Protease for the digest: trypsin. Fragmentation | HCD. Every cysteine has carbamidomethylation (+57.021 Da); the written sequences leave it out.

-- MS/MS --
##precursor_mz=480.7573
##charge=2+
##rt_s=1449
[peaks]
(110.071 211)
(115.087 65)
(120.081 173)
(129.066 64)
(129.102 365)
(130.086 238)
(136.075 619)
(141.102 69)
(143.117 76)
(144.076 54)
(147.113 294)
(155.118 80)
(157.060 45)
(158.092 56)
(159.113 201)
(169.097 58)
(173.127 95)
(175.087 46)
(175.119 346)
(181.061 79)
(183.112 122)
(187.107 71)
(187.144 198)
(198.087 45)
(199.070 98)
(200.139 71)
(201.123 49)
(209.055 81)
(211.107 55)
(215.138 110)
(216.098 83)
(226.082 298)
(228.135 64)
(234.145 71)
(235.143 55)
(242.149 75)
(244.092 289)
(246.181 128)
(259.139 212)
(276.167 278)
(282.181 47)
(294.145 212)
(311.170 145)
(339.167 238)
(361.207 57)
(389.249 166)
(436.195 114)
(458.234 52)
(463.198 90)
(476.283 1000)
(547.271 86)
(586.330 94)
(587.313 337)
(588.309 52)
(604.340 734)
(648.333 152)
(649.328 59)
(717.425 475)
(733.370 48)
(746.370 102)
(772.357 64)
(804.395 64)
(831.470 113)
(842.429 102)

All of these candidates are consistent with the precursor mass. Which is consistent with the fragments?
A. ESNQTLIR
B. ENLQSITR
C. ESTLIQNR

Selected: B, ENLQSITR. The matched b and y ions number 2 for A, 8 for B and 2 for C.

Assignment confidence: high, 99%
Interpreted peaks: 158.09 = y1-NH3 | 173.13 = int SI-CO | 175.12 = y1 | 183.11 = int SI-H2O | 187.14 = int IT-CO | 200.14 = int NL-CO | 201.12 = int SI | 215.14 = int IT | 216.10 = a2 | 226.08 = b2-H2O | 228.14 = int NL | 242.15 = int LQ | 244.09 = b2 | 259.14 = y2-NH3 | 276.17 = y2 | 339.17 = b3-H2O | 389.25 = y3 | 476.28 = y4 | 586.33 = y5-H2O | 587.31 = y5-NH3 | 604.34 = y5 | 717.43 = y6 | 831.47 = y7